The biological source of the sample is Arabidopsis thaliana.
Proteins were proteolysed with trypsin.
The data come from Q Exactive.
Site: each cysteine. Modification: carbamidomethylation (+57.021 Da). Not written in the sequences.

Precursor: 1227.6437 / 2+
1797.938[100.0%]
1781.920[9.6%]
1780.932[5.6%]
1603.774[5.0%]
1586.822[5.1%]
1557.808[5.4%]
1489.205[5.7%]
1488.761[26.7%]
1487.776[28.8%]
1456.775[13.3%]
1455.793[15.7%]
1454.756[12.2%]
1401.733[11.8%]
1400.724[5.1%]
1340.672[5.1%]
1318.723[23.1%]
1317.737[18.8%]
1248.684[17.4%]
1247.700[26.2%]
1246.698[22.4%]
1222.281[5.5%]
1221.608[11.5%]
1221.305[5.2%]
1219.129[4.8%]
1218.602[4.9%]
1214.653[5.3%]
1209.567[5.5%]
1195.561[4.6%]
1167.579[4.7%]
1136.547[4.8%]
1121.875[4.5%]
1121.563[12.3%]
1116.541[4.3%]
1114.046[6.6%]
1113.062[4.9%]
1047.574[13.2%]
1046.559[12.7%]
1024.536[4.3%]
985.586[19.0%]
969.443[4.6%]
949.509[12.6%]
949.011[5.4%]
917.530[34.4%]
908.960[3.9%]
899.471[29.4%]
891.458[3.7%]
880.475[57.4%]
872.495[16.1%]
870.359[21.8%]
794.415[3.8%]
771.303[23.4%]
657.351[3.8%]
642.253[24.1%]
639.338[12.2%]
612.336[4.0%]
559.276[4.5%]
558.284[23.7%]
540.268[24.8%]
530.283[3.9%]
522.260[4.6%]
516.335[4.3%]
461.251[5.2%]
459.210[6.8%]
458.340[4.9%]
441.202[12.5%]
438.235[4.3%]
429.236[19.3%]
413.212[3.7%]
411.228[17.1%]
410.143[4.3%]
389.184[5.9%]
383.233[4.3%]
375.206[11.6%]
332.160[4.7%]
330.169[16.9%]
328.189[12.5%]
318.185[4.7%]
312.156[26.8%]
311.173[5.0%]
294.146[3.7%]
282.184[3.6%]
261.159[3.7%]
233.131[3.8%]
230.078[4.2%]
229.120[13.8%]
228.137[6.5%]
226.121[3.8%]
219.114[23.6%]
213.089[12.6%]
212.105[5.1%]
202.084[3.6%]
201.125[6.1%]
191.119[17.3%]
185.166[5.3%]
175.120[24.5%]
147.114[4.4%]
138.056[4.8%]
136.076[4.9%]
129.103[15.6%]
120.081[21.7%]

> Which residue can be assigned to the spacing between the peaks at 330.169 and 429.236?
The peaks are 99.067 apart, matching valine (V) with residue mass 99.068.

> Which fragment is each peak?
175.12 → y1
516.34 → y4
872.50 → y8
985.59 → y9
1214.65 → y11
1400.72 → y12
1487.78 → y13
1586.82 → y14
1797.94 → y16
899.47 → y16(2+)
949.01 → y17(2+)
330.17 → b3
429.24 → b4
558.28 → b5
657.35 → b6
1780.93 → y16-NH3
213.09 → b2-H2O
312.16 → b3-H2O
411.23 → b4-H2O
540.27 → b5-H2O
639.34 → b6-H2O
949.51 → b9-H2O
530.28 → a5
1219.13 → p-NH3(2+)
228.14 → int(IGG)
311.17 → int(VPN)
328.19 → int(VVE)

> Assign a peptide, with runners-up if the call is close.
ETVVEVPNVSWNDIGGLENVKR
Certainty: 99%
Other possibilities: none in contention